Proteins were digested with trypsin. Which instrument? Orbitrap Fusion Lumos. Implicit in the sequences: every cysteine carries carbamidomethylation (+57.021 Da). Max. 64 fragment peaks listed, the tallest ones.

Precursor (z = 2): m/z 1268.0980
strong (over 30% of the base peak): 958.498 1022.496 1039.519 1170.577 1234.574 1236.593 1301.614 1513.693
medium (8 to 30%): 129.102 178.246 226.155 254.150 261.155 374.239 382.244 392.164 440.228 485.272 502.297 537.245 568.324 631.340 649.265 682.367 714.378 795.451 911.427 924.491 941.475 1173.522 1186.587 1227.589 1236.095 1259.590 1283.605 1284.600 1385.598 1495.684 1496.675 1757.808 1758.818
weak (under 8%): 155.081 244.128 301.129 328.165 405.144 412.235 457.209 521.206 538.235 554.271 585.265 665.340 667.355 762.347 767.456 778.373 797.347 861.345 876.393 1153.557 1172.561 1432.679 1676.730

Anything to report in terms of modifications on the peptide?
Yes, the following: oxidation on M16.

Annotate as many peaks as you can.
y2 (261.155) | y3 (374.239) | y4 (502.297) | y5 (631.340) | y6 (778.373) | y8 (1022.496) | y10 (1234.574) | y12 (1496.675) | b2 (226.155) | b4 (382.244) | b5 (568.324) | b6 (682.367) | b7 (795.451) | b8 (924.491) | b9 (1039.519) | b10 (1186.587) | b11 (1301.614) | b13 (1513.693) | b15 (1757.808) | y1-18 (129.102) | y2-17 (244.128) | y4-17 (485.272) | y6-64 (714.378) | y8-64 (958.498) | y10-64 (1170.577) | y12-64 (1432.679) | y13-18^2 (797.347) | b6-17 (665.340) | b11-18 (1283.605) | b13-18 (1495.684) | a7 (767.456) | precursor-64^2 (1236.095) | precursor-17^2 (1259.590) | int(PG) (155.081) | int(PGV) (254.150) | int(WN) (301.129) | int(PFM[Oxidation]) (392.164) | int(M[Oxidation]EQ) (405.144) | int(PGVW) (440.228) | int(PDPF) (457.209) | int(PFM[Oxidation]E) (521.206) | int(PGVWN) (554.271) | int(PFM[Oxidation]EQ) (649.265) | int(PGVWNL) (667.355) | int(PFM[Oxidation]EQL) (762.347) | precursor-64^2 isotope (1236.593) | b11-18 isotope (1284.600) | b15 isotope (1758.818)

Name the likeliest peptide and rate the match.
KPGVWNLEDFDPDPFM[Oxidation]EQLNK
Match probability: 99%

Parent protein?
Carboxynorspermidine dehydrogenase, putative (CLI71_03135, A0A0H5BM38), residues 377 to 397 (not unique: other genes encoding it, 6).